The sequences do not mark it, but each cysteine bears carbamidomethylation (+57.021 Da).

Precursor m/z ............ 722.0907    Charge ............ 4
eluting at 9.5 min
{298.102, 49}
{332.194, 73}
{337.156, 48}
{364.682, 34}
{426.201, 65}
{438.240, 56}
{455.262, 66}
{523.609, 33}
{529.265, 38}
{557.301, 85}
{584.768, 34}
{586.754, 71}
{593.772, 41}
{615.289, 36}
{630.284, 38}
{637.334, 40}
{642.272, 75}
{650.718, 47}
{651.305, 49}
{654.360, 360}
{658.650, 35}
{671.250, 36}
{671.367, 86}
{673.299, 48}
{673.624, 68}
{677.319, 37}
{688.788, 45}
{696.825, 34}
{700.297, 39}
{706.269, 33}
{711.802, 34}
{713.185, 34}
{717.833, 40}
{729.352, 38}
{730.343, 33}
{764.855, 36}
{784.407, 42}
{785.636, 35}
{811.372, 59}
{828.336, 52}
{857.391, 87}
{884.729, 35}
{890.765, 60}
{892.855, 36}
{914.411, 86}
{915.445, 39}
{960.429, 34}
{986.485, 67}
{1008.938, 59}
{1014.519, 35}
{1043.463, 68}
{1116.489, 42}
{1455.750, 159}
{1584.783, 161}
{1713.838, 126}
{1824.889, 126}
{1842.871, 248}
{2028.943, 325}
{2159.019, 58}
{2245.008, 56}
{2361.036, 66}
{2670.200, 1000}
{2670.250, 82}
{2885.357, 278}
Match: SKPAAADSEGEEEEDTAKEKEPPQQGK (confidence 99%)
Explained intensity: 62%
Bonds covered: 13 of 26
Protein: ATP-binding cassette sub-family F member 1 (Abcf1, Q5RL55)
Organism: Mus musculus
Neutral mass: 2884.334 Da
Residues whose order the peaks leave open: S1-K2, P3-A5, A6-D7, D15-E21, P23-Q24, Q25-K27
Fragment annotation: y25 = 2670.200; y6 = 654.360; y18 = 2028.943; y16 = 1842.871; y14 = 1584.783; y13 = 1455.750; y15 = 1713.838; y16-H2O = 1824.889; b9 = 857.391; b10 = 914.411; y5 = 557.301; b13-H2O++ = 642.272; y3 = 332.194; b12++ = 586.754; b11 = 1043.463; b5 = 455.262; int(PAAAD) = 426.201; y20 = 2245.008; b5-NH3 = 438.240; b21++ = 1116.489; p-NH3++++ = 717.833; y6-NH3 = 637.334; b8++ = 364.682

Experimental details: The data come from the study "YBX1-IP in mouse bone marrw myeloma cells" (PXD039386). Taxonomy: Mus musculus. Proteins were proteolysed with trypsin. Mass spectrometer Q Exactive HF, fragmentation CID.